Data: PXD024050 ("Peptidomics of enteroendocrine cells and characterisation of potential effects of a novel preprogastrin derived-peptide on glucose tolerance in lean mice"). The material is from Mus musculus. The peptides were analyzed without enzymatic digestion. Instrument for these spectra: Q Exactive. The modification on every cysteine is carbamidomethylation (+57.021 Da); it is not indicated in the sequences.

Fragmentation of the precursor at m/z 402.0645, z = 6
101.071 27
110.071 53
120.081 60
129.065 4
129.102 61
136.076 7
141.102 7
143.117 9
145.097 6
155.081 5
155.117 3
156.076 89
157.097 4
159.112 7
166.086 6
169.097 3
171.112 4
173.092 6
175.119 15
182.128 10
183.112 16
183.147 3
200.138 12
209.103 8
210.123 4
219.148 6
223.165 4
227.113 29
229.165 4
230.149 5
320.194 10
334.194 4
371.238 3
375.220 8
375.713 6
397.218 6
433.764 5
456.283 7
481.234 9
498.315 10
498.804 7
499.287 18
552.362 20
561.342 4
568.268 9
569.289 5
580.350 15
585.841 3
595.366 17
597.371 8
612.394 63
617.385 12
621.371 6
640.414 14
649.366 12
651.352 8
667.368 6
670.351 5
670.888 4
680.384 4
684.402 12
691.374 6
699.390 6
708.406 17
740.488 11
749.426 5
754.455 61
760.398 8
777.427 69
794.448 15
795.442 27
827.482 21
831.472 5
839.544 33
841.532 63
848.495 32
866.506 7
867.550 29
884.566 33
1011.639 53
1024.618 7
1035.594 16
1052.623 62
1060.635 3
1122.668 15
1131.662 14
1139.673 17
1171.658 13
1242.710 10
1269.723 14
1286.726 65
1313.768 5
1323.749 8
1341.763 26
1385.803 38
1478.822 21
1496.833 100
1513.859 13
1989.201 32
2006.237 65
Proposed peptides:
* PSKGPLQSVQVFGRKKTATAVAH 99%
Precursor mass error: -2.6 ppm
Matched intensity: 37%
Cleavages seen: 12 of 22
From protein: Small ribosomal subunit protein uS9 (Rps16, P14131)
Precursor neutral mass: 2406.343 Da
Fragment matches:
m/z 156.076: y1 +H
m/z 227.113: y2 +A
m/z 397.218: y4 +AV
m/z 670.351: y7 +TAT
m/z 1139.673: y11
m/z 1286.726: y12 +F
m/z 1385.803: y13 +V
m/z 1513.859: y14 +Q
m/z 157.097: b3^2 +PSK
m/z 580.350: b6 +GPL
m/z 708.406: b7 +Q
m/z 795.442: b8 +S
m/z 209.103: y2-H2O
m/z 1269.723: y12-NH3
m/z 684.402: y13-H2O^2
m/z 1496.833: y14-NH3
m/z 691.374: b7-NH3
m/z 777.427: b8-H2O
m/z 101.071: imm Q
m/z 110.071: imm H
m/z 120.081: imm F